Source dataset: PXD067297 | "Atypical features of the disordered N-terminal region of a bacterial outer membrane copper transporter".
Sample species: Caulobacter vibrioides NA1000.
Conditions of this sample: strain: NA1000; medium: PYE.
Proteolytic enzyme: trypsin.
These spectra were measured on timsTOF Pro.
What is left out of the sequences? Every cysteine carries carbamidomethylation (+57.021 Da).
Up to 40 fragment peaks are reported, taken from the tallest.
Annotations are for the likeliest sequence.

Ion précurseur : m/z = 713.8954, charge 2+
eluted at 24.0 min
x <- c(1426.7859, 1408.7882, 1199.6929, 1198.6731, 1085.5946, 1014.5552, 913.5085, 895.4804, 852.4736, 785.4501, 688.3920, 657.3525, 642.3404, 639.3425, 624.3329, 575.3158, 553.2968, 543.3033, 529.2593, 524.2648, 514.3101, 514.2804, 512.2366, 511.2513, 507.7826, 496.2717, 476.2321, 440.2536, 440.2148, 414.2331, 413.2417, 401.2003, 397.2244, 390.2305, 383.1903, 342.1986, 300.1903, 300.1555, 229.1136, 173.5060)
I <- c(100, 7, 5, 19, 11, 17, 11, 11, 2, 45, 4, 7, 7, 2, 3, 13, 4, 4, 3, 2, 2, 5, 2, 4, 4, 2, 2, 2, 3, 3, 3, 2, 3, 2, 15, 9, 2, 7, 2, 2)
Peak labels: DLA internal = 300.1555, b3 = 342.1986, y3 = 390.2305, DLAT internal = 401.2003, b4 = 413.2417, LATQ internal = 414.2331, b5-H2O = 496.2717, y9++ = 507.7826, PIGQD internal = 511.2513, b5 = 514.2804, y10++ = 543.3033, y5 = 575.3158, b6-H2O = 624.3329, PIGQDK internal = 639.3425, b6 = 642.3404, y12++ = 657.3525, y6 = 688.3920, y7 = 785.4501, b8 = 852.4736, y8 = 913.5085, y9 = 1014.5552, y10 = 1085.5946, y11 = 1198.6731, precursor = 1426.7859
Candidates:
- IDLATQPIGQDKK (very high, 99%)
Mods: none
Formula: C62H107N17O21
Calculated monoisotopic mass: 1425.7827 Da
Mass error: -4.6 ppm
Intensity explained: 82%
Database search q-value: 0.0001
Species: Caulobacter vibrioides
Measured neutral mass: 1425.776 Da